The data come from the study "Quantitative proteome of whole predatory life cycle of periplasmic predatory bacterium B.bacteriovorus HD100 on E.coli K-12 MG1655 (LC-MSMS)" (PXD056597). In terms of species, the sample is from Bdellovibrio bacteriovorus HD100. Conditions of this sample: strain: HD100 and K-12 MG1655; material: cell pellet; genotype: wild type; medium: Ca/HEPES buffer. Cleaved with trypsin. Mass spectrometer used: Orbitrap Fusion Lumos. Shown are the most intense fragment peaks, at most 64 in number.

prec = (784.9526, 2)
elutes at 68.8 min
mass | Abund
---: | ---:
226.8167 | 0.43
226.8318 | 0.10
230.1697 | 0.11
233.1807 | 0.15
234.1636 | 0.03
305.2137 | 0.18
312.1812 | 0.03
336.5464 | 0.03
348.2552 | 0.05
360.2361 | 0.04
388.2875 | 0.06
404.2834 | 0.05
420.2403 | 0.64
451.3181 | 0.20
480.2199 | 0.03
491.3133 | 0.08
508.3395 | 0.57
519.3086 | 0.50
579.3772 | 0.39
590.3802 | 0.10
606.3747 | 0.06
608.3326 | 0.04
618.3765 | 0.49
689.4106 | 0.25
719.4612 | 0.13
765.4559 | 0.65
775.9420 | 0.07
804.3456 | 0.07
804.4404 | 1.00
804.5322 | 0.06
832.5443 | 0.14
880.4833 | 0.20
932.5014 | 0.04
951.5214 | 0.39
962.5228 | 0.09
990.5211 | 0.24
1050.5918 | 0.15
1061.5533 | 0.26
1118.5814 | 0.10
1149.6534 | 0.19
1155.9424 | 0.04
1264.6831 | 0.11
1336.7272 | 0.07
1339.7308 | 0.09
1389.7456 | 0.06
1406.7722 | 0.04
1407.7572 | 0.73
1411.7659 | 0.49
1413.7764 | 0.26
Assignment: [+304.2071]-DVVADWAGK[+304.2071] [near certain]
Modifications: a TMTpro tag on the N-terminus and a TMTpro tag on K9 | Chemical formula: C59[13C]14H115N13[15N]4O20 | Precursor error: +3.3 ppm | Bond coverage: 8 of 8 | Species: Bdellovibrio bacteriovorus | Order not shown by the fragments: none
Fragment matches:
whole tag 305.2137
b1 420.2403
y1 451.3181
a2 491.3133
y2 508.3395
b2 519.3086
y3 579.3772
a3 590.3802
b3 618.3765
b4 689.4106
y4 765.4559
precursor-H2O(2+) 775.9420
b5 804.4404
y5 880.4833
y6 951.5214
a6 962.5228
b6 990.5211
y7 1050.5918
b7 1061.5533
b8 1118.5814
y8 1149.6534